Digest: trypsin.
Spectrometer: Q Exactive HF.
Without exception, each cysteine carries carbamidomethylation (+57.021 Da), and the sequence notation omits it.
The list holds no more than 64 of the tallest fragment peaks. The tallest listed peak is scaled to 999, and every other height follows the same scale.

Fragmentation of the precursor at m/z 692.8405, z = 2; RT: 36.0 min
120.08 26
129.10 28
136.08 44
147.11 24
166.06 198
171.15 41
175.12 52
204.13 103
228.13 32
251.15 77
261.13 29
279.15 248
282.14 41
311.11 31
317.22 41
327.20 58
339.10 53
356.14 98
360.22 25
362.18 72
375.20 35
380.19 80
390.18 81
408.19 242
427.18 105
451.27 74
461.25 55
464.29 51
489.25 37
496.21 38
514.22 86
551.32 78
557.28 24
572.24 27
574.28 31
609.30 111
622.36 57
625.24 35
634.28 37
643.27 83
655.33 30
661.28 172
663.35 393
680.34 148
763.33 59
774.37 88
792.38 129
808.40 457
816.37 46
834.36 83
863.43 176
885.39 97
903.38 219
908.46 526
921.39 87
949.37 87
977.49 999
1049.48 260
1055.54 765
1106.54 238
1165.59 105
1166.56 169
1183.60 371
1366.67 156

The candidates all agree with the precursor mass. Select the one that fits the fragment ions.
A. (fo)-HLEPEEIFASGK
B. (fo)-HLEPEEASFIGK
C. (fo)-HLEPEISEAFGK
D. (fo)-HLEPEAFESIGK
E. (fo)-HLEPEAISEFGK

Answer: B

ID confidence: 85%
Fragment assignments: y9 (977.49), b2 (279.15), b3 (408.19), y10 (1106.54), b8-18 (903.38), b1 (166.06), int(PEEASF) (661.28), int(PEEA) (427.18), y2 (204.13), int(EPE) (356.14), b8 (921.39), int(PEEAS) (514.22), b7 (834.36), b3-18 (390.18), a3 (380.19), y5 (551.32), a2 (251.15), b6 (763.33), y6 (622.36), y4 (464.29), y3 (317.22), b5 (634.28), y9(2+) (489.25), b2-18 (261.13), y1-18 (129.10), immonium F (120.08), y1 (147.11)